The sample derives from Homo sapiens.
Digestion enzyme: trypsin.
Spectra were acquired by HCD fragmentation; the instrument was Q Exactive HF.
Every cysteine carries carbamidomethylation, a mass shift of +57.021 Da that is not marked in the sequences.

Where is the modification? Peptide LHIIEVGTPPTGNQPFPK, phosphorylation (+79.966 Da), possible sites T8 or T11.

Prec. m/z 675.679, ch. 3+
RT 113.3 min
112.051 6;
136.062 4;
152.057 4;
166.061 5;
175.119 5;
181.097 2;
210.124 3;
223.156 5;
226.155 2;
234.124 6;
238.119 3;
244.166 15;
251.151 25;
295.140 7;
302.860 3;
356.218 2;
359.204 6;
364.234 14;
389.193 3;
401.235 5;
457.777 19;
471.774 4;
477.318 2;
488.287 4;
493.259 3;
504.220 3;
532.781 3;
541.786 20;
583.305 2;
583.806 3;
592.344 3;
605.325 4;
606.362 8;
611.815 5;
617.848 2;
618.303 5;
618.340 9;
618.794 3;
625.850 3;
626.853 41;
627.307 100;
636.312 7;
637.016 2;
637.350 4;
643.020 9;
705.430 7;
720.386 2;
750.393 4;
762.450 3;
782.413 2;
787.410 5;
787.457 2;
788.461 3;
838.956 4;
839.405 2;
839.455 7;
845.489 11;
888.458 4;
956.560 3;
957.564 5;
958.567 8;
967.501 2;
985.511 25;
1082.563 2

T8 accounts for y10^2 at 541.786, y8 at 888.458 and y9 at 985.511, which T11 cannot do. Site = T8; peptide = LHIIEVGT[Phospho]PPTGNQPFPK.

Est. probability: 0.99
Peaks accounted for:
244.17 → y2
488.29 → y4
787.41 → y7
888.46 → y8
985.51 → y9
493.26 → y9^2
1082.56 → y10
541.79 → y10^2
251.15 → b2
364.23 → b3
477.32 → b4
606.36 → b5
705.43 → b6
762.45 → b7
226.16 → y2-H2O
967.50 → y9-H2O
532.78 → y10-H2O^2
583.31 → y11-H3PO4^2
611.82 → y12-H3PO4^2
782.41 → y15-H3PO4^2
838.96 → y16-H3PO4^2
845.49 → b8-H3PO4
471.77 → b9-H3PO4^2
720.39 → b14-H3PO4^2
223.16 → a2
643.02 → p-H3PO4^3
356.22 → internal IIE
839.46 → y16-H3PO4^2 M+1